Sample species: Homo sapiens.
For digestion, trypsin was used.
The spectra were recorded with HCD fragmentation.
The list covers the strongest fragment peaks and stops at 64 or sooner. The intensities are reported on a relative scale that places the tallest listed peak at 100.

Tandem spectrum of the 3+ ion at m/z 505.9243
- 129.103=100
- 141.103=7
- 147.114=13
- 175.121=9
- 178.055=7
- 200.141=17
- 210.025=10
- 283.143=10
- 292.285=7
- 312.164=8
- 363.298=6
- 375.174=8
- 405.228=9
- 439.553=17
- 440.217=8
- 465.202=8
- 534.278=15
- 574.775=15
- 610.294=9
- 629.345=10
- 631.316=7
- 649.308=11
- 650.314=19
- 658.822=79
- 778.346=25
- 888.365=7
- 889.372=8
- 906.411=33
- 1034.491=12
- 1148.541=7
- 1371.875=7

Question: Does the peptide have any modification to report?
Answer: No, there is none to report.

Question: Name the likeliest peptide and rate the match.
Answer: AKPANKQEDEVMR [99%]

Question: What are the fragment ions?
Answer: 175.12 = y1, 200.14 = b2, 283.14 = int(PAN), 405.23 = y3, 439.55 = y11 3+, 534.28 = y4, 574.78 = y9 2+, 610.29 = y10 2+, 649.31 = y5, 650.31 = y11-NH3 2+, 658.82 = y11 2+, 778.35 = y6, 889.37 = y7-NH3, 906.41 = y7, 1034.49 = y8, 1148.54 = y9